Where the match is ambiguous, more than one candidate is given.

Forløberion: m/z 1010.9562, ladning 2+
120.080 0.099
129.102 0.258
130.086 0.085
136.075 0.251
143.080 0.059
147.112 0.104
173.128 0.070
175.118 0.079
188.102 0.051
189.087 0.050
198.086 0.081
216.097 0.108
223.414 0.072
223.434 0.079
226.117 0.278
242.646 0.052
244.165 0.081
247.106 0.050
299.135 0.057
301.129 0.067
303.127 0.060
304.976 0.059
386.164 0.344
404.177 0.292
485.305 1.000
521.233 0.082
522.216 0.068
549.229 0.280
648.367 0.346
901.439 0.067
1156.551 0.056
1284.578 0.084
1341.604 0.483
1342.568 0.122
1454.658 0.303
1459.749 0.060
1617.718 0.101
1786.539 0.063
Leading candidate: STNTYIGEDNYDYPQIK
Est. probability: 99%
Could also be: nothing close
PTMs: none
Molecular formula: C89H129N21O33
Theoretical neutral mass: 2019.9062 Da
Precursor mass error: -4.1 ppm
Cleavages seen: 9 of 16
Species: Mus musculus
Neutral mass: 2019.898 Da
Order not fixed by the main ion series: S1-T2, E8-D12, P14-I16
Annotated peaks: y1-H2O at 129.102; y1-NH3 at 130.086; imm. Y at 136.075; y1 at 147.112; internal TN-CO at 188.102; b2 at 189.087; internal TN-H2O at 198.086; internal TN at 216.097; internal PQ at 226.117; b3 at 303.127; b4-H2O at 386.164; b4 at 404.177; y4 at 485.305; b5-H2O at 549.229; y5 at 648.367; y10 at 1284.578; y11 at 1341.604; y12 at 1454.658; y13 at 1617.718

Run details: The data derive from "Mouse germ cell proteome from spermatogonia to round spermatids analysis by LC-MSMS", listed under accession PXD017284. Organism: Mus musculus. Experimental condition: material: male germ cells; fraction: fraction 1. Proteins were cut into peptides with trypsin. Instrument: Q Exactive HF; fragmentation: HCD.